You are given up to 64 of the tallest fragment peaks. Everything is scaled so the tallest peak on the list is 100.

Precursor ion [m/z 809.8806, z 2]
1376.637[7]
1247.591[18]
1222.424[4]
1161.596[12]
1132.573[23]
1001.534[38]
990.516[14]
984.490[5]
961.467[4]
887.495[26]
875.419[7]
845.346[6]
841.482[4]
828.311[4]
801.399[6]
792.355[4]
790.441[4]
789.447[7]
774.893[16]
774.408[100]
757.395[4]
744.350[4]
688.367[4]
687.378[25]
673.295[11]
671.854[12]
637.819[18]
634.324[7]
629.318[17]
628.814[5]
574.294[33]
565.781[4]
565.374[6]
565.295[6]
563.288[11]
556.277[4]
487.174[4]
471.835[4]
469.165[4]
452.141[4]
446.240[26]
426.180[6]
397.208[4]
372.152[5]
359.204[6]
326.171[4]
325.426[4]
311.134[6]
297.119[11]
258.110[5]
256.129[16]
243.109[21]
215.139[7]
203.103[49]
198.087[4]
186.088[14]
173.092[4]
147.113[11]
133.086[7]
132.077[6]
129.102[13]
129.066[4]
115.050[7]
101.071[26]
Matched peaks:
203.103 y2 +PS
359.204 y3 +R
446.240 y4 +S
574.294 y5 +Q
687.378 y6 +L
774.408 y7 +S
887.495 y8 +L
1001.534 y9 +N
1132.573 y10 +M
1247.591 y11 +D
1376.637 y12 +E
115.050 b2 +GG
243.109 b3 +Q
372.152 b4 +E
487.174 b5 +D
845.346 b8 +MNL
556.277 y5-H2O
757.395 y7-NH3
744.350 y13-NH3++
469.165 b5-H2O
828.311 b8-NH3
186.088 int. GQ
258.110 int. QE
101.071 imm(Q)
Shortlist: {"GGQEDMNLSLQSRPS": "99%"}
Explained intensity: 61%
Source protein: AT-rich interactive domain-containing protein 1A (ARID1A, O14497)
Taxon: Homo sapiens
Precursor neutral mass: 1617.747 Da
Order not shown by the fragments: P14-S15

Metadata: The material is from Homo sapiens. Conditions of this sample: material: colorectal tissue, microdissected cells (FFPE); clinical group: adenoma. Fragmentation by HCD.